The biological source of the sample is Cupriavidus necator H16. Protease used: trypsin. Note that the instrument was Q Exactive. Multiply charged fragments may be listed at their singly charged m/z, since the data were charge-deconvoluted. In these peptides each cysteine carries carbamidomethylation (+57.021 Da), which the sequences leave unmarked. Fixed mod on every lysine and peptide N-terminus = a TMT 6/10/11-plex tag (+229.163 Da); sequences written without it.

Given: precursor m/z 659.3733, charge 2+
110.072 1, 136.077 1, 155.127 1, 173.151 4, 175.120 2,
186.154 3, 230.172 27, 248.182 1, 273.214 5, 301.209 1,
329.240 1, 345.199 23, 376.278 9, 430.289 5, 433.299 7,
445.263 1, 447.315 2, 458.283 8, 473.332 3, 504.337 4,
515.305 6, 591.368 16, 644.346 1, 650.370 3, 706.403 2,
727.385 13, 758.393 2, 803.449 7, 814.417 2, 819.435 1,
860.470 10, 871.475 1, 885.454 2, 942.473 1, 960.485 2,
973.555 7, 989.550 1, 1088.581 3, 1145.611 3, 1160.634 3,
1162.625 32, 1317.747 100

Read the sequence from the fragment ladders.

For precursor m/z 659.3733 and charge 2+: neutral mass 1316.732 Da.

Start at 19.018 (water plus a proton) and follow the y series from the C-terminus:
y1 376.278: +357.260 = K(+229.16)
y2 433.299: +57.021 = G
y3 504.337: +71.038 = A
y4 591.368: +87.031 = S
y6 803.449: +212.081 = possibly D + P
y7 860.470: +57.021 = G
y8 973.555: +113.085 = L/I
From the last y ion to the whole peptide (MH+): 344.18 = D with the terminal +229.16

Starting from a proton (1.007), the b series reads from the N-terminus:
b1 345.199: +344.192 = D with the terminal +229.16
b2 458.283: +113.084 = L/I
b3 515.305: +57.022 = G
b5 727.385: +212.080 = possibly D + P
b6 814.417: +87.032 = S
b7 885.454: +71.037 = A
b8 942.473: +57.019 = G
Going from the last b ion to the whole peptide (MH+ minus water): 357.26 = K(+229.16)

Together the steps give DLG[gap 212.080]SAGK, with each open stretch written as its mass. I and L are not distinguished.

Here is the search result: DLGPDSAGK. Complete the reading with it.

The gap of 212.080 is PD, calculated 212.080.
Total: 1316.734 Da calculated, 1316.732 Da from the precursor.

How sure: confident
Peak identities:
y1 376.278
y2 433.299
y3 504.337
y4 591.368
y6 803.449
y7 860.470
y8 973.555
b1 345.199
b2 458.283
b3 515.305
b5 727.385
b6 814.417
b7 885.454
b8 942.473
a2 430.289
parent-H2O 2+ 650.370
parent 1317.747
cleaved tag 230.172